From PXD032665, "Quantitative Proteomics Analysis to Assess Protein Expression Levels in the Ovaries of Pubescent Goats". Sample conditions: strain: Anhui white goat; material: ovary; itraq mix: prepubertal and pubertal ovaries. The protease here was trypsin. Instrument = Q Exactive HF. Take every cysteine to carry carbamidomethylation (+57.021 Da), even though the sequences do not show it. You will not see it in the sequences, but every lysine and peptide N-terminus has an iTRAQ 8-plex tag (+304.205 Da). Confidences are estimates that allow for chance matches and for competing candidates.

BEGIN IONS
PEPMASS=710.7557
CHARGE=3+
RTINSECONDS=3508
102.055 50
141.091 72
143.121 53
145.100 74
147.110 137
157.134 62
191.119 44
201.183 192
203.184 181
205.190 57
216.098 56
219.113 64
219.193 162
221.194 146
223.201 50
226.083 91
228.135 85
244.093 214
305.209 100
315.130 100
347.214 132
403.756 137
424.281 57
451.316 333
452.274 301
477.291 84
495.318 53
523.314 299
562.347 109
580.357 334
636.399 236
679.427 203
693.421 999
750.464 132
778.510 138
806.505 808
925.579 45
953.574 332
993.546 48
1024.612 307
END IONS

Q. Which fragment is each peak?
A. 451.32 y1 | 580.36 y2 | 679.43 y3 | 750.46 y4 | 993.55 y6 | 452.27 b1 | 523.31 b2 | 636.40 b3 | 693.42 b4 | 806.51 b5 | 953.57 b6 | 1024.61 b7 | 562.35 y2-H2O | 424.28 a1 | 495.32 a2 | 778.51 a5 | 925.58 a6 | 191.12 FA-CO internal | 216.10 NE-CO internal | 219.11 FA internal | 226.08 NE-H2O internal | 228.14 IN internal | 244.09 NE internal | 315.13 NEA internal | 102.06 imm(E) | 305.21 intact tag

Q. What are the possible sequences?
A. FALGIFAINEAVEK
P(correct): 90%
Alternative assignments: none